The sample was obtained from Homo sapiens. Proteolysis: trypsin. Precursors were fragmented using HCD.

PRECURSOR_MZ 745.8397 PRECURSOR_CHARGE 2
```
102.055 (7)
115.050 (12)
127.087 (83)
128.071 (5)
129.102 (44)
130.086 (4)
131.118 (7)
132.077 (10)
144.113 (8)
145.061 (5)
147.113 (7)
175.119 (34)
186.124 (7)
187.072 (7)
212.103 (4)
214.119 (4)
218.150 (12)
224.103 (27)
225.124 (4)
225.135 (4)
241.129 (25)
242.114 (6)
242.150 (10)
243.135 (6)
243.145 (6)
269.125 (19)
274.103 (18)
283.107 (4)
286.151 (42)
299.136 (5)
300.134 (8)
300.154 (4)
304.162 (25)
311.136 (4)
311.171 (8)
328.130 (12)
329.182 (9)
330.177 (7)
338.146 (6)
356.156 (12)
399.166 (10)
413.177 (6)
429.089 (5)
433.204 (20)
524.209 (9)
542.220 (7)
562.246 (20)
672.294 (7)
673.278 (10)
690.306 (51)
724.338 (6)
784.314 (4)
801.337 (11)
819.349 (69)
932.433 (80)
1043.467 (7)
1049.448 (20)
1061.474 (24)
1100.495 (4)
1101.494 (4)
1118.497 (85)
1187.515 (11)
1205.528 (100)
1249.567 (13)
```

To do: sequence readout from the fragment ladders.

For the precursor at m/z 745.8397 in charge state 2+, the neutral mass is 1489.665 Da.

From the C-terminus, the y series, with water plus one proton (19.018) as its origin:
y1 175.119: +156.101 = R
y2 304.162: +129.043 = E
y3 433.204: +129.042 = E
y4 562.246: +129.042 = E
y5 690.306: +128.060 = Q
y6 819.349: +129.043 = E
y7 932.433: +113.084 = L/I
y8 1061.474: +129.041 = E
y9 1118.497: +57.023 = G
y10 1205.528: +87.031 = S
Delta (MH+ - last y): 285.14 = a gap, perhaps E + R, or V + W

The b ions, taken from the N-terminus, build up from a proton (1.007):
b(n) 286.151: +285.144 = a gap, perhaps E + R, or V + W
b(n) 1187.515: +901.364 = a gap, not read here
From the last b ion up to MH+ less water: 285.15 = a gap, perhaps E + R, or V + W

These steps get as far as <gap 285.144>SGELEQEEER, leaving the gaps open. L is written for L/I.

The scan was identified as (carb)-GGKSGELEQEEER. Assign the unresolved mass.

285.144 = (carb)-GGK (calculated 285.144)
The peptide's calculated mass is 1489.664 Da.

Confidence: 98%
Peak assignments: 175.119: y1 +R, 304.162: y2 +E, 433.204: y3 +E, 562.246: y4 +E, 690.306: y5 +Q, 819.349: y6 +E, 932.433: y7 +L, 1061.474: y8 +E, 1118.497: y9 +G, 1205.528: y10 +S, 286.151: b3 +(carb)-GGK, 1187.515: b11, 672.294: y5-18, 673.278: y5-17, 801.337: y6-18, 1043.467: y8-18, 1100.495: y9-18, 269.125: b3-17, 356.156: b4-17, 413.177: b5-17, 542.220: b6-17, 145.061: internal SG, 186.124: internal GK, 187.072: internal GE, 225.124: internal EL-18, 243.135: internal EL, 274.103: internal SGE, 300.154: internal GEL, 330.177: internal GKSG, 102.055: immonium E, 1101.494: y9-18+i